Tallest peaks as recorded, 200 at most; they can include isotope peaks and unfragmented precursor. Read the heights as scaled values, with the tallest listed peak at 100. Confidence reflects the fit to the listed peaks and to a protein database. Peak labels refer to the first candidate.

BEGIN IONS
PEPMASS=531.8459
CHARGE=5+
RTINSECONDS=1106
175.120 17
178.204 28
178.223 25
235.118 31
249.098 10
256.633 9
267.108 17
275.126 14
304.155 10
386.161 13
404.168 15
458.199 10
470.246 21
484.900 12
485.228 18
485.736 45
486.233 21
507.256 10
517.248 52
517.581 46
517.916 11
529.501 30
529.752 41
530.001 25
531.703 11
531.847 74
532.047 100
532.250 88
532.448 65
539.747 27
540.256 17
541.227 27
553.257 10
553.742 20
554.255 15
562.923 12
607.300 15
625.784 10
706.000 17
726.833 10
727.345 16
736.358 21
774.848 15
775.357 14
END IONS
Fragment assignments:
mz,ion
175.120,y1 +R
470.246,y4 +GTH
607.300,y5 +H
304.155,y5²⁺
736.358,y6 +E
485.736,y8²⁺ +PH
554.255,y9²⁺ +H
726.833,y12²⁺ +HAH
484.900,y12³⁺
517.248,y13³⁺ +P
562.923,y14³⁺ +H
267.108,b2 +HE
404.168,b3 +H
541.227,b4 +H
553.742,b9²⁺
774.848,b13²⁺
249.098,b2-H2O
386.161,b3-H2O
531.847,p⁵⁺
235.118,internal-HP
275.126,internal-HH
486.233,y8²⁺+i
517.581,y13³⁺+i
517.916,y13³⁺+2i
532.047,p⁵⁺+i
532.250,p⁵⁺+2i
532.448,p⁵⁺+3i
Interpretation: HEHHPHGHHPHAHHPHEHGTHR (confidence 99%)
PTMs: none
Bond coverage: 12 of 21
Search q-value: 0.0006
Termini: one end was not made by the enzyme

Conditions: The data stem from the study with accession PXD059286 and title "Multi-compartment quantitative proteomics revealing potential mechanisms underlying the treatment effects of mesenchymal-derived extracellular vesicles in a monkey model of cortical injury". The material is from Macaca mulatta. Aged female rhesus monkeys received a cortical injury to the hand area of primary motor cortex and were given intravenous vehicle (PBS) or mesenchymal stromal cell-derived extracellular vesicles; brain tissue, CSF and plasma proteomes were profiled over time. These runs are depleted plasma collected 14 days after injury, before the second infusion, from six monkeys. Digestion enzyme: trypsin. Fragmentation was carried out by HCD, with Orbitrap Fusion Lumos as the instrument.